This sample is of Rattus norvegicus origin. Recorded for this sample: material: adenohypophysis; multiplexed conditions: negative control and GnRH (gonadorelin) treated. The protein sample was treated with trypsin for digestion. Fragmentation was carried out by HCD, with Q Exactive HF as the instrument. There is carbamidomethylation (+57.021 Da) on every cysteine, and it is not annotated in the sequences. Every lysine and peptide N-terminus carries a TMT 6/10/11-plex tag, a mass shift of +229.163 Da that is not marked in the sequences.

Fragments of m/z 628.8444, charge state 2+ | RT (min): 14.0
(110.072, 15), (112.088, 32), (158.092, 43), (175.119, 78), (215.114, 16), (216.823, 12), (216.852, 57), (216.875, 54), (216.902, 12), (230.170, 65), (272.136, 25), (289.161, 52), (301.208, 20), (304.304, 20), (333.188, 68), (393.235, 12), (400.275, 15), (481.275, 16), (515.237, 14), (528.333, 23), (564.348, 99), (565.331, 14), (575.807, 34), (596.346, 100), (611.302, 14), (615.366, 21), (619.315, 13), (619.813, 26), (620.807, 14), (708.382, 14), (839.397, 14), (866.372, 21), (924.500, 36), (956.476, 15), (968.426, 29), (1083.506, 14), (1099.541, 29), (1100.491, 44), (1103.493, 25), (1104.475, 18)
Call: AVQSPPDTGR
Certainty: very high, 99%
Not ruled out: -
Chemical formula: C50[13C]4H90N15[15N]O18; Calculated mass: 1255.6724 Da; Matched intensity: 36%; Taxon: Rattus norvegicus
Explained peaks: 175.12 [y1], 333.19 [y3], 230.17 [tag ion], 158.09 [y1-NH3], 924.50 [b7], 112.09 [imm(R-NH3)], 528.33 [b3], 615.37 [b4], 301.21 [b1], 215.11 [y2-NH3], 400.28 [b2], 956.48 [y9], 839.40 [y8-H2O]